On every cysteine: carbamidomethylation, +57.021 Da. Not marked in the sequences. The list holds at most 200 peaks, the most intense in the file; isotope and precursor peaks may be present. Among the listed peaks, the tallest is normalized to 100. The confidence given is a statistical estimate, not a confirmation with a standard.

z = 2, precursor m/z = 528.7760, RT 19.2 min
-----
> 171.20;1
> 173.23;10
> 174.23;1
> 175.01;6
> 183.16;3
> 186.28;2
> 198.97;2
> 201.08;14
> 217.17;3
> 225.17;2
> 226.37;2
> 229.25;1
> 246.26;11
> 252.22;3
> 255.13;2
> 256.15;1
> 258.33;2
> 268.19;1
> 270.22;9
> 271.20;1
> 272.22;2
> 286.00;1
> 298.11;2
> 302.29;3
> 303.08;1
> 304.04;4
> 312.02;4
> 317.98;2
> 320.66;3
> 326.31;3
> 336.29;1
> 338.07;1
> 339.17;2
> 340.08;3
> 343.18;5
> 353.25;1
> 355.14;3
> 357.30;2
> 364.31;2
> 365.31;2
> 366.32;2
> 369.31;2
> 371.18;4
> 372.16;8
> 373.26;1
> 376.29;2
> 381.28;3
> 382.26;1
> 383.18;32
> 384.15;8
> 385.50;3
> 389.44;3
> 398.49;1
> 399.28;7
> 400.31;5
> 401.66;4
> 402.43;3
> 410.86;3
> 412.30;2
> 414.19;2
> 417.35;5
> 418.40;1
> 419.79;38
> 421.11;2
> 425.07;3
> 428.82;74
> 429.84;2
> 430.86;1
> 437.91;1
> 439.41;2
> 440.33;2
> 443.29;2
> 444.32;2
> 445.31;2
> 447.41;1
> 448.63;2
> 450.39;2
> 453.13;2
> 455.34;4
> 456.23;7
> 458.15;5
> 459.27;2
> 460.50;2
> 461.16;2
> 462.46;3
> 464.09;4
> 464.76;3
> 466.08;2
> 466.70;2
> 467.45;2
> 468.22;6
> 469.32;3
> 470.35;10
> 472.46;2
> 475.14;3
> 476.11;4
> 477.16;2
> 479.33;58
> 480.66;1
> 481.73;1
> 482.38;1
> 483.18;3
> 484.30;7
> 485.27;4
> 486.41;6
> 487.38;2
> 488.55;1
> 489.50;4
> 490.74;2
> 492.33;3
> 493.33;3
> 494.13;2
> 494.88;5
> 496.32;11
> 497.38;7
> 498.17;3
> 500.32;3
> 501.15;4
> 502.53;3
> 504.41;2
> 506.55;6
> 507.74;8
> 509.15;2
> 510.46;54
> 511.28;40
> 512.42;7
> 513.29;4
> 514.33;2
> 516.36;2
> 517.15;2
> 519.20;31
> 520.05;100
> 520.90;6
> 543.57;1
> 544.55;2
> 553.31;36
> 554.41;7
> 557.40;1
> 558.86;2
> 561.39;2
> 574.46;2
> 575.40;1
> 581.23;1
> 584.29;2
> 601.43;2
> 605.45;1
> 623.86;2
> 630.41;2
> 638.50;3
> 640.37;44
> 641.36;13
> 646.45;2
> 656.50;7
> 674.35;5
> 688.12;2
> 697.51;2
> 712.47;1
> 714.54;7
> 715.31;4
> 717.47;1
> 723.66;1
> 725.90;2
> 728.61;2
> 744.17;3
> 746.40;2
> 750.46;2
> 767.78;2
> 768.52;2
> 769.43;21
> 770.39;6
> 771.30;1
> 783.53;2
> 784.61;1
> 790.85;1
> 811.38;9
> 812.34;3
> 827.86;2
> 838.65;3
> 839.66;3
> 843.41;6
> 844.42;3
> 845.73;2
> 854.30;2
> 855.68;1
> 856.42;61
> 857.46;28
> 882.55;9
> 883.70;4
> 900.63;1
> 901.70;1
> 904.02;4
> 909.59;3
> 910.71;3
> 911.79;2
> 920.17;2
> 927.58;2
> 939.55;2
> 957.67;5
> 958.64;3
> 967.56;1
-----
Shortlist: {"VTSESGIHAR": "99%"}
PTMs: none
Elemental formula: C43H73N15O16
Calculated monoisotopic mass: 1055.5360 Da
Matched intensity: 49%
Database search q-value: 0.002
From protein: Phosphocarrier protein HPr (HNR31_000981, A0A7W0BZ84)
Location: 8-17
Species: Thermaerobacillus caldiproteolyticus
Measured neutral mass: 1055.537 Da
What each peak is: 173.23 is a2 | 183.16 is b2-H2O | 201.08 is b2 | 246.26 is y2 | 270.22 is b3-H2O | 383.18 is y3 | 384.15 is y3 13C | 399.28 is b4-H2O | 428.82 is y8++ | 470.35 is y9-H2O++ | 479.33 is y9++ or y4-NH3 | 496.32 is y4 | 520.05 is parent-H2O++ | 553.31 is y5 | 554.41 is y5 13C | 640.37 is y6 | 641.36 is y6 13C | 674.35 is b7 | 769.43 is y7 | 770.39 is y7 13C | 811.38 is b8 | 812.34 is b8 13C | 856.42 is y8 | 857.46 is y8 13C | 882.55 is b9 | 883.70 is b9 13C

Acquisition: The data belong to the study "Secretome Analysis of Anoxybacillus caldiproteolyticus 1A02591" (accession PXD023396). The sample originates from Thermaerobacillus caldiproteolyticus. Proteins were proteolysed with trypsin. MS instrument: LTQ Orbitrap Elite | fragmentation: CID. MS2 resolution: low (0.5 m/z tolerance).